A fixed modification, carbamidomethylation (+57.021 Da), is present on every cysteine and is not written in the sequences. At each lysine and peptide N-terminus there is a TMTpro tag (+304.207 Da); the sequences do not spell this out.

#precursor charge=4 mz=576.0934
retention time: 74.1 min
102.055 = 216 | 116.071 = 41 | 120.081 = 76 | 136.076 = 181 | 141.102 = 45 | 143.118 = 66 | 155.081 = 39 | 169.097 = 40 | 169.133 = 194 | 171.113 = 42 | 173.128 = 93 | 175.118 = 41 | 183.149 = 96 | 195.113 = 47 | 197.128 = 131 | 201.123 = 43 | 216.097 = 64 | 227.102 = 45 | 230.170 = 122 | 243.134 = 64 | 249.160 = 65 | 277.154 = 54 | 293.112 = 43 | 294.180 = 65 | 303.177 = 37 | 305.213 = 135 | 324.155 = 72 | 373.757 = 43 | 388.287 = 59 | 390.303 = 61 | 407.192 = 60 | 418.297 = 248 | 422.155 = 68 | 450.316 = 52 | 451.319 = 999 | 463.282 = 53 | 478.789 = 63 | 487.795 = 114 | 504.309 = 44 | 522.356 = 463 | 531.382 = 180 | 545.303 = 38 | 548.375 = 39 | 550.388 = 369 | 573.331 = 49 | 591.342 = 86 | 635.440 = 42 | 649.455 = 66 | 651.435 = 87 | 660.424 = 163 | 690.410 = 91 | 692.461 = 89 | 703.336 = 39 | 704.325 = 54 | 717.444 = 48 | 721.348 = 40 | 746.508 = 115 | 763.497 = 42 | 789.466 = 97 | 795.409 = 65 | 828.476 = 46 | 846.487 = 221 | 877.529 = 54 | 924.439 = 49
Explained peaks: 451.319 -> y1 +K, 550.388 -> y2 +V, 651.435 -> y3 +T, 877.529 -> y5 +PE, 487.795 -> y6 2+ +P, 418.297 -> b1 +I, 531.382 -> b2 +I, 660.424 -> b3 +E, 789.466 -> b4 +E, 846.487 -> b5 +G, 478.789 -> y6-H2O 2+, 828.476 -> b5-H2O, 390.303 -> a1, 141.102 -> internal AP-CO, 143.118 -> internal VA-CO, 155.081 -> internal GP, 169.097 -> internal AP, 171.113 -> internal VA, 173.128 -> internal TV-CO, 195.113 -> internal PP, 201.123 -> internal TV, 227.102 -> internal PE, 243.134 -> internal IE, 324.155 -> internal PPE, 102.055 -> immonium E, 305.213 -> whole tag
Call: IIEEGPITVAPPETVK, 0.99
Modified residues: only the fixed ones
Chemical formula: C93[13C]14H179N19[15N]4O31
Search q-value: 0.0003
Residues the ladder does not order: P6-A10, P12-E13
Another precursor seems to contribute: QASVLESYLEQR, charge 3, m/z 576.31; its peaks: 175.118 -> y1, 303.177 -> y2, 504.309 -> b2, 545.303 -> y4, 591.342 -> b3, 690.410 -> b4, 924.439 -> y7

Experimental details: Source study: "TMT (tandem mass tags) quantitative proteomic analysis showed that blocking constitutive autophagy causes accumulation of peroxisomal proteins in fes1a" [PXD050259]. Taxon: Arabidopsis thaliana. Recorded for this sample: material: seedlings; medium: MS solid medium. Digestion of the proteins employed trypsin. Instrument: Q Exactive HF; fragmentation: HCD.